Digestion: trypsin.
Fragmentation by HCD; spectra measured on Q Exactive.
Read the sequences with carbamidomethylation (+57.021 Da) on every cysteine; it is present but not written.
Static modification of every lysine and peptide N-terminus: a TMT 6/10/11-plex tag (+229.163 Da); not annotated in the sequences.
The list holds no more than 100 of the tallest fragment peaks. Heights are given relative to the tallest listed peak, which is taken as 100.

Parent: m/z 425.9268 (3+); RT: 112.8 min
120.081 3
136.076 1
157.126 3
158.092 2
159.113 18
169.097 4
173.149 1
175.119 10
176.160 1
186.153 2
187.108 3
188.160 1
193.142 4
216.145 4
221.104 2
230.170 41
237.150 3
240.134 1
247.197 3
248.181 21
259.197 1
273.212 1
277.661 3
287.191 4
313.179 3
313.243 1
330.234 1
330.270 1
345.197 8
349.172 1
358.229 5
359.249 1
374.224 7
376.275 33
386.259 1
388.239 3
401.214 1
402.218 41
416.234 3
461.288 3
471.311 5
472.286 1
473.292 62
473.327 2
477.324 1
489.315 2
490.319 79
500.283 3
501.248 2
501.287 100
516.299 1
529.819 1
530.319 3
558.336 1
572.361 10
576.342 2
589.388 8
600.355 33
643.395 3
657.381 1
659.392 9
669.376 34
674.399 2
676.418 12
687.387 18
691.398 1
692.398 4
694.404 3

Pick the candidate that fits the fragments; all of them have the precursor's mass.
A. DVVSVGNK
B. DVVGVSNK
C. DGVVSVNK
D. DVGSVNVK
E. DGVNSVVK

The answer is C.

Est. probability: 99%
Fragment ions: 376.275 y1, 490.319 y2, 589.388 y3, 676.418 y4, 345.197 b1, 402.218 b2, 501.287 b3, 600.355 b4, 687.387 b5, 359.249 y1-NH3, 237.150 y2-NH3^2, 572.361 y3-NH3, 659.392 y4-NH3, 669.376 b5-H2O, 374.224 a2, 473.292 a3, 159.113 VS-CO internal, 169.097 VS-H2O internal, 187.108 VS internal, 230.170 intact tag